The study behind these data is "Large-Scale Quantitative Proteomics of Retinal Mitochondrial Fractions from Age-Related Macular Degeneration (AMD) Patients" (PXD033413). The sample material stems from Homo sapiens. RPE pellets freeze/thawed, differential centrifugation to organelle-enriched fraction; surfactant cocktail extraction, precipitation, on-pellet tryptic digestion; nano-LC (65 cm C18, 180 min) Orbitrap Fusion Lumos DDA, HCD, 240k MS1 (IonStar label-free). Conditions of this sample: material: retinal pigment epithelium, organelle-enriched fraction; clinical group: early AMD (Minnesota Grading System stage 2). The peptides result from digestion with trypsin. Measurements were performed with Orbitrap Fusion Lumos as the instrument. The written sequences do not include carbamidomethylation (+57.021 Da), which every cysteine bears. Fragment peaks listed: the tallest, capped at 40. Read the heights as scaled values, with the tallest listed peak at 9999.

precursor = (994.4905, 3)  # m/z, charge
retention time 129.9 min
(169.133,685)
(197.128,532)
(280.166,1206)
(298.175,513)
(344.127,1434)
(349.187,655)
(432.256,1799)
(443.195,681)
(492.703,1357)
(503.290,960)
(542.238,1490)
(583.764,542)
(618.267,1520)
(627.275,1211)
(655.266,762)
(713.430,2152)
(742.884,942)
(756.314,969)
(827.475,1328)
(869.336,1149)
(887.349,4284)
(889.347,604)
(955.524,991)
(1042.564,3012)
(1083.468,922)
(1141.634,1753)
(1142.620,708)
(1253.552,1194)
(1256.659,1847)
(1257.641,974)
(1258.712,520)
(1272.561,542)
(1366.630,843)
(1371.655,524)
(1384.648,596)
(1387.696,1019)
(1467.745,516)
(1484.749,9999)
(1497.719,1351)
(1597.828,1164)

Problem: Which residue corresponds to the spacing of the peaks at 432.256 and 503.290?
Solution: Here the gap is 71.034, a match for alanine (A) with its residue mass of 71.037.

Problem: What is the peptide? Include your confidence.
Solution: CQTHQTMPVTSILPMDVSQNPLASGRI
Match confidence: almost certain, 99%

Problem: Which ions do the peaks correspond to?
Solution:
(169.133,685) [internal-PV-28]
(197.128,532) [internal-PV]
(280.166,1206) [internal-PVT-18]
(298.175,513) [internal-PVT]
(344.127,1434) [internal-PMD]
(349.187,655) [?]
(432.256,1799) [y4]
(443.195,681) [internal-PMDV]
(492.703,1357) [b8^2+]
(503.290,960) [y5]
(542.238,1490) [b9^2+]
(583.764,542) [b10-18^2+]
(618.267,1520) [?]
(627.275,1211) [b11-18^2+]
(655.266,762) [b5]
(713.430,2152) [y7]
(742.884,942) [y14^2+]
(756.314,969) [b6]
(827.475,1328) [y8]
(869.336,1149) [b7-18]
(887.349,4284) [b7]
(889.347,604) [?]
(955.524,991) [y9]
(1042.564,3012) [y10]
(1083.468,922) [b9]
(1141.634,1753) [y11]
(1142.620,708) [?]
(1253.552,1194) [b11-18]
(1256.659,1847) [y12]
(1257.641,974) [?]
(1258.712,520) [?]
(1272.561,542) [?]
(1366.630,843) [b12-18]
(1371.655,524) [?]
(1384.648,596) [b12]
(1387.696,1019) [y13]
(1467.745,516) [y14-17]
(1484.749,9999) [y14]
(1497.719,1351) [b13]
(1597.828,1164) [y15]

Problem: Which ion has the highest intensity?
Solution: The ion y14 accounts for m/z 1484.749: the last 14 residues (PMDVSQNPLASGRI), charge 1+.

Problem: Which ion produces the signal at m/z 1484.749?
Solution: The signal at m/z 1484.749 corresponds to y14, namely the last 14 residues (PMDVSQNPLASGRI), charge 1+.